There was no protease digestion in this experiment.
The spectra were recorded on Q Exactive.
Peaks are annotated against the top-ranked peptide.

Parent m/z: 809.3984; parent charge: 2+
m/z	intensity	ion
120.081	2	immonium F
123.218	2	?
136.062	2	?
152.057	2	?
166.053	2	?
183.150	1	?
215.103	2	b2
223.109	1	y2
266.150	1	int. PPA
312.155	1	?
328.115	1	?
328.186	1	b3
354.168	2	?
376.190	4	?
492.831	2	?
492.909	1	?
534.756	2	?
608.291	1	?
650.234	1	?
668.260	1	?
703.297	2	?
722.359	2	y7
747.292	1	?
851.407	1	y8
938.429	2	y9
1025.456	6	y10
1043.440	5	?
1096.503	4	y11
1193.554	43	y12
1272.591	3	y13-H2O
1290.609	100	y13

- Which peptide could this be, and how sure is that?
  1. VDLPPASSEARNSAFG, probability 99%

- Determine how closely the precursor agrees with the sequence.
  Calc. m/z 809.3970, error +1.7 ppm.

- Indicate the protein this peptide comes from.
  Tumor necrosis factor ligand superfamily member 9 (TNFSF9, P41273), residues 183 to 198.

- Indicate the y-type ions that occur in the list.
  y2, y7, y8, y9, y10, y11, y12 and y13.

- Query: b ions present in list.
  b2 and b3.